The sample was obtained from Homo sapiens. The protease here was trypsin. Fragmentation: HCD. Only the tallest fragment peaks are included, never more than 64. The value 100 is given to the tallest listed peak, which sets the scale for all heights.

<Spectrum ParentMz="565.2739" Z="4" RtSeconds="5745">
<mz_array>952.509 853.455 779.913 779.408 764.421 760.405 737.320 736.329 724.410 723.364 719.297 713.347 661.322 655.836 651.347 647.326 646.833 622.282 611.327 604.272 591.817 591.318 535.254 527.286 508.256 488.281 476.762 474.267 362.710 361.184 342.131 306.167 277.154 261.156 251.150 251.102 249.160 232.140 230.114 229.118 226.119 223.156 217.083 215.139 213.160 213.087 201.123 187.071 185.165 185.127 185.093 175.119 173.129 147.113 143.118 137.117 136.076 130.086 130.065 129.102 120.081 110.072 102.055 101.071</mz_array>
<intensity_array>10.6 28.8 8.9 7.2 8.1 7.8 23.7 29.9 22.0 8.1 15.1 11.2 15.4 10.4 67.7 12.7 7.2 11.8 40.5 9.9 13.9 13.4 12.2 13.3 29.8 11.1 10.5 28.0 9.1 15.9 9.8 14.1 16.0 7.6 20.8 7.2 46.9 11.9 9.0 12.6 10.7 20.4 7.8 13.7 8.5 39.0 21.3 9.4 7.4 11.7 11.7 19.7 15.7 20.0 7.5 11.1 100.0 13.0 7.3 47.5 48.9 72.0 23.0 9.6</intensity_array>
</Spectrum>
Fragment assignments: 102.055 = immonium E | 110.072 = immonium H | 136.076 = immonium Y | 173.129 = internal-TV-CO | 175.119 = y1 | 185.093 = internal-PN[+0.9840]-CO | 187.071 = internal-GE | 201.123 = internal-TV | 213.087 = internal-PN[+0.9840] | 223.156 = internal-IH-CO | 229.118 = internal-VE | 230.114 = internal-GAT | 232.140 = y2 | 251.102 = internal-YS | 251.150 = internal-IH | 306.167 = y5^2 | 342.131 = internal-PN[+0.9840]E | 361.184 = y3 | 362.710 = y6^2 | 474.267 = y4 | 476.762 = y8^2 | 508.256 = y14^3 | 527.286 = y9^2 | 535.254 = b5 | 591.318 = y11^2 | 591.817 = y11^2+i | 604.272 = b6-H2O | 611.327 = y5 | 622.282 = b6 | 646.833 = y12-H2O^2 | 647.326 = y12-NH3^2 | 655.836 = y12^2 | 713.347 = y13^2 | 719.297 = b7-NH3 | 724.410 = y6 | 736.329 = b7 | 853.455 = y7 | 952.509 = y8
Call: KGEGYSNPN[+0.9840]EGATVEIHLEGR
Assignment confidence: 85%
Alternative assignments: KGEGYSN[+0.9840]PNEGATVEIHLEGR 10%
The site of the modification is ambiguous.
Modifications: deamidation on N9; Formula: C95H148N28O36; Calculated mass: 2257.0611 Da; Precursor error: +2.4 ppm; Intensity explained: 63%; From protein: Peptidyl-prolyl cis-trans isomerase FKBP5 (FKBP5, Q13451); Protein's organism: Homo sapiens; Order not fixed by the main ion series: K1-Y5, G11-A12